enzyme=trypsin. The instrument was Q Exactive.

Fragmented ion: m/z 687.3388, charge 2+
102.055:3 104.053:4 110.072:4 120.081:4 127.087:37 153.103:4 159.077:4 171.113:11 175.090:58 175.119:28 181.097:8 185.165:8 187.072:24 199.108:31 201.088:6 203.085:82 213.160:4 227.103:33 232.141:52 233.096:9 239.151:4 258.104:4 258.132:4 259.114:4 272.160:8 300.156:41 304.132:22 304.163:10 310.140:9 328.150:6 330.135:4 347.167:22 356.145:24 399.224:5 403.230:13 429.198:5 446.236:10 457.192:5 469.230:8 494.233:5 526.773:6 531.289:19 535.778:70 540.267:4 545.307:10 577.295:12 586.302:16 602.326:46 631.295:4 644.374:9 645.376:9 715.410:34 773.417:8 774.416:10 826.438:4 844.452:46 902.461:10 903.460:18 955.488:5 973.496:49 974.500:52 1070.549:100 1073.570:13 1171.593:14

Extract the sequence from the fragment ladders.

For the precursor at m/z 687.3388 in charge state 2+, the neutral mass is 1372.663 Da.

y ladder (C-terminus first), start = water + proton (19.018):
y1 175.119: +156.101 = R
y2 304.163: +129.044 = E
y3 403.230: +99.067 = V
y4 531.289: +128.059 = Q
y5 602.326: +71.037 = A
y6 715.410: +113.084 = L/I
y7 844.452: +129.042 = E
y8 973.496: +129.044 = E
y9 1070.549: +97.053 = P
y10 1171.593: +101.044 = T
How far from the last y ion to MH+? 202.08 = a gap consistent with A + M, or D + S, or T + T

b series, read from the N-terminus, beginning at a proton (1.007):
b2 203.085: +202.078 = a gap consistent with A + M, or D + S, or T + T
b3 304.132: +101.047 = T

What the steps support is <gap 202.078>TPEELAQVER; they leave the rest open. L = Leu or Ile.

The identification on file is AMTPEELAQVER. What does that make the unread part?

- AM: calculated 202.078, observed 202.078
Peptide mass: 1372.666 Da (calculated).

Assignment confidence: 0.99
Fragment ions: 1070.549 y9, 203.085 b2, 535.778 y9++, 175.090 a2, 974.500 y8 isotope, 973.496 y8, 844.452 y7, 602.326 y5, 715.410 y6, 227.103 internal PE, 199.108 internal TP, 175.119 y1, 356.145 internal PEE, 304.132 b3, 531.289 y4, 586.302 y10++, 1171.593 y10, 403.230 y3, 577.295 y10-H2O++, 171.113 internal TP-CO, 304.163 y2, 233.096 internal MT, 310.140 internal TPE-H2O, 469.230 internal PEEL, 181.097 internal TP-H2O, 526.773 y9-H2O++, 328.150 internal TPE, 955.488 y8-H2O, 457.192 internal TPEE, 104.053 imm(M), 540.267 internal PEELA, 826.438 y7-H2O, 102.055 imm(E)